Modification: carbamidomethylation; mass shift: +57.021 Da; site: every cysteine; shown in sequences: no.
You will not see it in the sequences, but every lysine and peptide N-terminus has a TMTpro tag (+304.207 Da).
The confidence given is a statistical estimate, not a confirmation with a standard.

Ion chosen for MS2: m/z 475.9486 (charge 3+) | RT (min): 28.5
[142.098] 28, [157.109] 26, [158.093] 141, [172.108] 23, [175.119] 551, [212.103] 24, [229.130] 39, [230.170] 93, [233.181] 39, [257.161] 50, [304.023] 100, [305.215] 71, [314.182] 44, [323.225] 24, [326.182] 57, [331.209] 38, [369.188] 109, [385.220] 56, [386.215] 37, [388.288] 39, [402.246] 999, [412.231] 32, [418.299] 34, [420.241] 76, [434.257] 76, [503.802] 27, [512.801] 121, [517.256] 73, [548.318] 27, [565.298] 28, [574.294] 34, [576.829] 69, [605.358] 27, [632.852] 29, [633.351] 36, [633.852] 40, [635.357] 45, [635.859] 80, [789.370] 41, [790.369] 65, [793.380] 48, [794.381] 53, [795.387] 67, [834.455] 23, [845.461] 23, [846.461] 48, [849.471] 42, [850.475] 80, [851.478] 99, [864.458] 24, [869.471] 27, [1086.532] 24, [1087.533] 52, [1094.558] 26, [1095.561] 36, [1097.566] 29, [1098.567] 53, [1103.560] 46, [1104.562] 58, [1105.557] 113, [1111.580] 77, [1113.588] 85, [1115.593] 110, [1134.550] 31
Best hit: DKGDAGVR (99%)
Modified residues: only the fixed ones | Calculated mass: 1424.8233 Da | Explained intensity: 49% | Cleavages seen: 6 of 7 | Source protein: D-beta-hydroxybutyrate dehydrogenase, mitochondrial (Bdh1, P29147) | Position in protein: 90-97 | Residues whose order the peaks leave open: G3-D4
Annotated peaks: 157.109: y1-18, 158.093: y1-17, 175.119: y1, 257.161: y2-17, 305.215: whole tag, 314.182: y3-17, 331.209: y3, 385.220: y4-17, 402.246: y4, 420.241: b1, 503.802: y7^2, 512.801: b4^2, 548.318: b5^2, 574.294: y6, 576.829: b6^2, 605.358: internal-KGD

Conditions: Species of origin: Rattus norvegicus. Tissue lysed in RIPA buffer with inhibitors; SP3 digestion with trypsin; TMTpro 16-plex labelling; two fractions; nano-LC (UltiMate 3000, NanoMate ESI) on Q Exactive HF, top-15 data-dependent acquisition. Conditions of this sample: strain: Wistar (RjHan:WI), male; material: liver; fraction: 1. The sample was digested using trypsin. The spectra come from Q Exactive HF, and fragmentation was by HCD.